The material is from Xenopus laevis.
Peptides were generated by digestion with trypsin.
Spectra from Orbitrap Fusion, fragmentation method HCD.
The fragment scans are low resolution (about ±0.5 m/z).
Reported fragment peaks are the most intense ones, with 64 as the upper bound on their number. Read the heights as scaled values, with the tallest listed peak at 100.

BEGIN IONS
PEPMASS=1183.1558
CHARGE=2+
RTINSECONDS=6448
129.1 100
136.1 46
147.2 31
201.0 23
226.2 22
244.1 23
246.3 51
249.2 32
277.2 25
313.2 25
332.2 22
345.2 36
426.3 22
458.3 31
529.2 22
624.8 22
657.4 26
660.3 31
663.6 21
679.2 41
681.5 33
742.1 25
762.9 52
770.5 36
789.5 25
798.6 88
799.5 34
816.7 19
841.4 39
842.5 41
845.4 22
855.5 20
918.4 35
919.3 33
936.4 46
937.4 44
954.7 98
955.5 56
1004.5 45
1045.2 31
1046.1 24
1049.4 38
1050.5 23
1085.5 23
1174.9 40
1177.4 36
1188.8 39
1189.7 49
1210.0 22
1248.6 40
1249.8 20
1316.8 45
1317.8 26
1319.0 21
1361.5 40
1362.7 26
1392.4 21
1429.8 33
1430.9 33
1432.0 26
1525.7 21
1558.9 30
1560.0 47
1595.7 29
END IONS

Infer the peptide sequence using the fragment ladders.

The uncharged mass of the precursor at m/z 1183.1558 (2+) is 2364.297 Da.

From the C-terminus, the y series, with water plus one proton (19.018) as its origin:
y1 147.2: +128.2 = K/Q
y2 246.3: +99.1 = V
y3 345.2: +98.9 = V
y4 458.3: +113.1 = L/I
y5 529.2: +70.9 = A
y6 657.4: +128.2 = K/Q
y7 770.5: +113.1 = L/I
y8 841.4: +70.9 = A
y9 1004.5: +163.1 = Y
y11 1188.8: +184.3 = a gap, perhaps A + L/I, or P + S
y12 1316.8: +128.0 = K/Q
y13 1429.8: +113.0 = L/I
y14 1558.9: +129.1 = E
Taking the last y ion from MH+ leaves 806.4 = a gap, left open

b ions: N-terminus first, starting mass one proton (1.007):
b2 277.2: +276.2 = a gap, perhaps E + F, or E + M(+15.99), or L/I + Y
b(n) 679.2: +402.0 = a gap, left open
b(n) 936.4: +257.2 = a gap, perhaps A + W, or E + K/Q, or R + T
b(n) 1049.4: +113.0 = L/I
b(n) 1177.4: +128.0 = K/Q
b(n) 1248.6: +71.2 = A
b(n) 1595.7: +347.1 = a gap, left open

Given the precursor mass, the b ion at 679.2 and the y ion at 1558.9 break bonds that are 128.2 apart: K/Q
Given the precursor mass, the b ion at 1248.6 and the y ion at 1004.5 break bonds that are 113.2 apart: L/I

These steps get as far as <gap 276.2><gap 402.0>(K/Q)EL(K/Q)ALYAL(K/Q)ALVV(K/Q), leaving the gaps open. Mass does not tell L from I, so L stands for either.

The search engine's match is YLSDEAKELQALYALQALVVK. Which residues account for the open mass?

The gap of 276.2 is YL, calculated 276.147.
The gap of 402.0 is SDEA, calculated 402.139.
The peptide's calculated mass is 2364.294 Da.

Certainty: 99%
Ion assignments:
* 147.2 = y1
* 246.3 = y2
* 345.2 = y3
* 458.3 = y4
* 529.2 = y5
* 657.4 = y6
* 770.5 = y7
* 841.4 = y8
* 1004.5 = y9
* 1188.8 = y11
* 1316.8 = y12
* 1429.8 = y13
* 1558.9 = y14
* 1045.2 = y19^2
* 277.2 = b2
* 679.2 = b6
* 936.4 = b8
* 1049.4 = b9
* 1177.4 = b10
* 1248.6 = b11
* 624.8 = b11^2
* 681.5 = b12^2
* 762.9 = b13^2
* 1595.7 = b14
* 798.6 = b14^2
* 129.1 = y1-18
* 918.4 = b8-18
* 249.2 = a2
* 789.5 = b7-18 or b14-18^2
* 1050.5 = b9 13C
* 1317.8 = y12 13C
* 1430.9 = y13 13C